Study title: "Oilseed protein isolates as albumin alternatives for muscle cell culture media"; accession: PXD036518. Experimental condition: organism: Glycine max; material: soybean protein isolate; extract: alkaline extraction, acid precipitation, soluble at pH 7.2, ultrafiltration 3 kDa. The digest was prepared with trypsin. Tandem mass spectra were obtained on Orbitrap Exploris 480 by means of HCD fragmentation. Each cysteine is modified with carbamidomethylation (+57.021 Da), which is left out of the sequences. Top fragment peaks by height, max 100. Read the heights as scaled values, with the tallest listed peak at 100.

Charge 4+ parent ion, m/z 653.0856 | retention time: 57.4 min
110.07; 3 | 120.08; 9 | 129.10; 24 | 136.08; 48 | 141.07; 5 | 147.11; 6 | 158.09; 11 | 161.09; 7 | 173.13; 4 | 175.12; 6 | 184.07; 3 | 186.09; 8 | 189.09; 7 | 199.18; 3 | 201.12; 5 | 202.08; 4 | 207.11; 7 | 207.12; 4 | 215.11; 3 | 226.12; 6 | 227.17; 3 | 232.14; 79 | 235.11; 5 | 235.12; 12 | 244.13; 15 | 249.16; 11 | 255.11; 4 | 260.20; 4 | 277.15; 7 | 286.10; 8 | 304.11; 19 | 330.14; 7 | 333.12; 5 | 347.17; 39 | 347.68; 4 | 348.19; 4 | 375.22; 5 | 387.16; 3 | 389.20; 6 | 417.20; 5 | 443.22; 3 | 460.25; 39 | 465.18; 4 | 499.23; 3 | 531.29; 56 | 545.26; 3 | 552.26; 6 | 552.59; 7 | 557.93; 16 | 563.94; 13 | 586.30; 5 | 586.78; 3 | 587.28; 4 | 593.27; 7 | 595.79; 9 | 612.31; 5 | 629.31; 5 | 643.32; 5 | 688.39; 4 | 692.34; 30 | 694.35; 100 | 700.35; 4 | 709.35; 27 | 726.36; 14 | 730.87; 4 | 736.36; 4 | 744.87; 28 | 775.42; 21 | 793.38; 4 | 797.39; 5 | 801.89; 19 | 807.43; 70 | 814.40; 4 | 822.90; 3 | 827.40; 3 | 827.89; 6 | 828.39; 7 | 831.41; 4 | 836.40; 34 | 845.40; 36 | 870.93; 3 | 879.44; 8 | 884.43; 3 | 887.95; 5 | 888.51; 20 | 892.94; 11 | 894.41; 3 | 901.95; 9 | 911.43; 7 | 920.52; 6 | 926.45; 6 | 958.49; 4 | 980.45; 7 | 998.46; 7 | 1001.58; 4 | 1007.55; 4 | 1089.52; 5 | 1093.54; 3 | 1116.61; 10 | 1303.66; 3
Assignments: imm. H at 110.07 | imm. F at 120.08 | imm. Y at 136.08 | y1-NH3 at 158.09 | internal SI-CO at 173.13 | y1 at 175.12 | internal NS-H2O at 184.07 | internal NA at 186.09 | internal II-CO at 199.18 | internal SI at 201.12 | internal NS at 202.08 | internal YA-CO at 207.11 | internal PH-CO at 207.12 | y2-NH3 at 215.11 | b2-H2O at 226.12 | internal II at 227.17 | y2 at 232.14 | internal YA at 235.11 | internal PH at 235.12 | b2 at 244.13 | internal IY-CO at 249.16 | internal IY at 277.15 | y3-NH3 at 330.14 | y3 at 347.17 | y6++ at 347.68 | internal NANS at 387.16 | y4-NH3 at 443.22 | y4 at 460.25 | internal N[+0.9840]AMF at 465.18 | internal PHYT at 499.23 | y5 at 531.29 | b9++ at 545.26 | b15+++ at 563.94 | b10-H2O++ at 586.78 | b10-H2O++ iso1 at 587.28 | b5 at 593.27 | b10++ at 595.79 | internal PHYTL at 612.31 | b11-H2O++ at 643.32 | b6 at 692.34 | y6 at 694.35 | b12-H2O++ at 700.35 | b12++ at 709.35 | internal PHYTLN at 726.36 | b13-NH3++ at 736.36 | b13++ at 744.87 | b14-NH3++ at 793.38 | b14++ at 801.89 | y7 at 807.43 | b15-H2O++ at 836.40 | b15++ at 845.40 | b16-H2O++ at 892.94 | b16++ at 901.95 | y8 at 920.52 | b8 at 926.45 | b17++ at 958.49 | y9 at 1007.55 | b9 at 1089.52 | b11 at 1303.66
Peptide matches:
#1 KN[+0.9840]AMFVPHYTLNANSIIYALN[+0.9840]GR, probability 98%
Modifications: deamidation on N2 and deamidation on N21
Formula: C118H181N31O34S
Mass error: +1.0 ppm
Matched intensity: 75%
Protein: Glycinin G2 (GY2, P04405)
Protein's organism: Glycine max
Precursor neutral mass: 2608.313 Da
Residues the ladder does not order: K1-N2, A3-F5, P7-H8